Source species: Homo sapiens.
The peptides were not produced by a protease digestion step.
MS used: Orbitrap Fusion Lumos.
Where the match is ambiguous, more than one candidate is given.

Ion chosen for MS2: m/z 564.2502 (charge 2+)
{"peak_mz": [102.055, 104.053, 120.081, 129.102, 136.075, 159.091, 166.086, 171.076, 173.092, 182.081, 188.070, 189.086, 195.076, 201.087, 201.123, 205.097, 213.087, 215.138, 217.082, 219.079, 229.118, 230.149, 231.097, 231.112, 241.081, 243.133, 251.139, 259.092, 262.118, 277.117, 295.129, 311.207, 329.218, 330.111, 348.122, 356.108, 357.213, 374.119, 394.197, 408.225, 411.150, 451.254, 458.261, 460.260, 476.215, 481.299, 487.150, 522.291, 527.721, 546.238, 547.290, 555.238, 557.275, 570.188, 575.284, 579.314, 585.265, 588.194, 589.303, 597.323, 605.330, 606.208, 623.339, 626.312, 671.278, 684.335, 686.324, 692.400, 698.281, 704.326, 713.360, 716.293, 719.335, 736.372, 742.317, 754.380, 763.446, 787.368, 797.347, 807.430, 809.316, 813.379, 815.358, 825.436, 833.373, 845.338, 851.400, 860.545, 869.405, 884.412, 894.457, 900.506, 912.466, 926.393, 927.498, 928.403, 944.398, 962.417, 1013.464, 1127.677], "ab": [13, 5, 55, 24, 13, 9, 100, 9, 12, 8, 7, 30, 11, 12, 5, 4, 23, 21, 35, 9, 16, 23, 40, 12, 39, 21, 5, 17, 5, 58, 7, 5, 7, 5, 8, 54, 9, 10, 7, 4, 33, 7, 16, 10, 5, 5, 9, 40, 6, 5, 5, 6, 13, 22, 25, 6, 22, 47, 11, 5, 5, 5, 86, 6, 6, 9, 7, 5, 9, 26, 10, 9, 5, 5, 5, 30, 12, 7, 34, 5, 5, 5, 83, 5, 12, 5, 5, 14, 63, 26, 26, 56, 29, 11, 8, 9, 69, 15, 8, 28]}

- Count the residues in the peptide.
  Residue count: 9.

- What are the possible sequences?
  EEDMTKVEF - 99%

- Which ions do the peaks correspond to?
  * 166.09 = y1
* 295.13 = y2
* 394.20 = y3
* 522.29 = y4
* 623.34 = y5
* 754.38 = y6
* 869.41 = y7
* 259.09 = b2
* 374.12 = b3
* 606.21 = b5
* 833.37 = b7
* 962.42 = b8
* 277.12 = y2-H2O
* 605.33 = y5-H2O
* 736.37 = y6-H2O
* 851.40 = y7-H2O
* 241.08 = b2-H2O
* 356.11 = b3-H2O
* 487.15 = b4-H2O
* 588.19 = b5-H2O
* 716.29 = b6-H2O
* 815.36 = b7-H2O
* 944.40 = b8-H2O
* 102.06 = a1
* 231.10 = a2
* 555.24 = prec-H2O++
* 201.12 = VE-CO internal
* 229.12 = VE internal
* 230.15 = TK internal
* 311.21 = TKV-H2O internal
* 329.22 = TKV internal
* 330.11 = DMT-H2O internal
* 348.12 = DMT internal
* 357.21 = KVE internal
* 458.26 = TKVE internal
* 460.26 = MTKV internal
* 476.22 = DMTK internal
* 104.05 = imm M
* 120.08 = imm F
Probable second peptide in the scan: LEAEFEKNF (2+), giving b2 243.13, y3 408.23, y5 684.34, y6 813.38, y7 884.41